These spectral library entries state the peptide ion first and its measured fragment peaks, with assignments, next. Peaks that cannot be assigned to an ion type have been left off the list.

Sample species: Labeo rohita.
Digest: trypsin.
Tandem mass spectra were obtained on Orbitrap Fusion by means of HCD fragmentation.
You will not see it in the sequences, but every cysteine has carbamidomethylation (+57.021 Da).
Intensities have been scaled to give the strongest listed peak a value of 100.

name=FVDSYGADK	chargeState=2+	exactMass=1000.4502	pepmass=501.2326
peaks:
[854.38]=15 = y8
[755.31]=61 = y7
[640.29]=14 = y6
[553.26]=11 = y5
[423.15]=6 = internal-DSYG
[390.20]=17 = y4
[333.17]=7 = y3
[262.14]=13 = y2
[247.14]=8 = b2
[219.15]=65 = a2
[147.11]=13 = y1
[136.07]=11 = imm(Y)
[130.09]=7 = y1-17
[129.10]=18 = y1-18
[120.08]=100 = imm(F)
Match confidence: 0.99

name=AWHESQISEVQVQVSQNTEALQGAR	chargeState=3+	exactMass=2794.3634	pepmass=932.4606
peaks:
[1500.76]=8 = y14
[1401.69]=26 = y13
[1394.66]=17 = b12
[1384.67]=9 = y13-17
[1295.59]=32 = b11
[1273.64]=40 = y12
[1174.57]=100 = y11
[1167.53]=34 = b10
[1157.55]=16 = y11-17
[1087.54]=27 = y10
[1068.47]=35 = b9
[1050.46]=16 = b9-18
[959.48]=39 = y9
[939.42]=12 = b8
[852.39]=33 = b7
[845.44]=22 = y8
[744.39]=21 = y7
[739.31]=15 = b6
[697.83]=11 = b12^2
[648.30]=19 = b11^2
[615.35]=20 = y6
[584.27]=15 = b10^2
[544.32]=14 = y5
[534.74]=15 = b9^2
[431.23]=21 = y4
[303.18]=25 = y3
[228.13]=34 = internal-VQ
[200.14]=10 = internal-VQ-28
[175.12]=10 = y1
[101.07]=10 = imm(Q)
Match confidence: 0.99

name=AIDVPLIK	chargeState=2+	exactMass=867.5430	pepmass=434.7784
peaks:
[684.42]=39 = y6
[569.40]=14 = y5
[470.33]=58 = y4
[425.23]=11 = internal-IDVP
[324.22]=8 = internal-PLI
[312.15]=14 = internal-DVP
[300.15]=9 = b3
[260.19]=20 = y2
[229.12]=5 = internal-ID
[211.14]=23 = internal-PL
[185.13]=17 = b2
[183.15]=12 = internal-PL-28
[157.13]=100 = a2
[147.11]=14 = y1
[130.08]=4 = y1-17
[129.10]=13 = y1-18
Match confidence: 0.98

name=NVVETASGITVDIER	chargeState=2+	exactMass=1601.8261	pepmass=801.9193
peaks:
[1389.71]=45 = y13
[1290.64]=71 = y12
[1272.63]=19 = y12-18
[1161.60]=59 = y11
[1060.55]=53 = y10
[1043.53]=36 = y10-17
[989.52]=79 = y9
[902.48]=50 = y8
[732.38]=35 = y6
[631.34]=12 = y5
[532.27]=17 = y4
[417.24]=17 = y3
[313.18]=43 = b3
[229.12]=17 = internal-VE
[214.12]=77 = b2
[201.12]=13 = internal-TV
[186.12]=100 = a2
[175.12]=21 = y1
Match confidence: 0.99